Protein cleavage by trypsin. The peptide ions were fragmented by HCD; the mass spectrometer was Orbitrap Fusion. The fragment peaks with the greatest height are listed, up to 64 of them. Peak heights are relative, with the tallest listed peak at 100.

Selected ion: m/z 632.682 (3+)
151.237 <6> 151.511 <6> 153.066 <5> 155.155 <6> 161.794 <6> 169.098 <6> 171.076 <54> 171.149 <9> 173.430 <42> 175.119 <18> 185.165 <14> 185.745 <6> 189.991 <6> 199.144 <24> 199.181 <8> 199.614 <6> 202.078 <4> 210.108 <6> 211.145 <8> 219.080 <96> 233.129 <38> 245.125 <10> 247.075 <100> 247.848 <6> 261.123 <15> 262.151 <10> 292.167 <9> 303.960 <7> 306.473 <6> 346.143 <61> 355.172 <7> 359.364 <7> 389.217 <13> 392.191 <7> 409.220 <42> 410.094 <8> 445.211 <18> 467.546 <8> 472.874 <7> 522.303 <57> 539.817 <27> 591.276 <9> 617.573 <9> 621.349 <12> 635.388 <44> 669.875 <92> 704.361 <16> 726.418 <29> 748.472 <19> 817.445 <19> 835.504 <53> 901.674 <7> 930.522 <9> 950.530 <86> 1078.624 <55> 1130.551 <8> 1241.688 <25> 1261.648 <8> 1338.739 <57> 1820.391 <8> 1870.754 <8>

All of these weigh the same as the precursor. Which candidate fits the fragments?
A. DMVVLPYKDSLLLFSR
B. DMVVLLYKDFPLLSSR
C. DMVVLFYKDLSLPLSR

DMVVLPYKDSLLLFSR, labeled A. Tally of matched b and y ions: 19 for A, 8 for B and 8 for C.

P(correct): 99%
Annotation: 247.075 b2 | 219.080 a2 | 669.875 y11^2 | 950.530 y8 | 346.143 b3 | 522.303 y4 | 1338.739 y11 | 1078.624 y9 | 835.504 y7 | 635.388 y5 | 409.220 y3 | 233.129 int PY-CO | 726.418 y12^2 | 539.817 y9^2 | 1241.688 y10 | 199.144 int VV | 748.472 y6 | 175.119 y1 | 445.211 b4 | 704.361 int PYKDSL | 261.123 int PY | 389.217 int PYK | 621.349 y10^2 | 245.125 y2-NH3 | 262.151 y2 | 171.149 int VV-CO | 591.276 int PYKDS | 292.167 int YK | 211.145 int LP | 1130.551 b10-H2O | 1261.648 b11 | 392.191 y3-NH3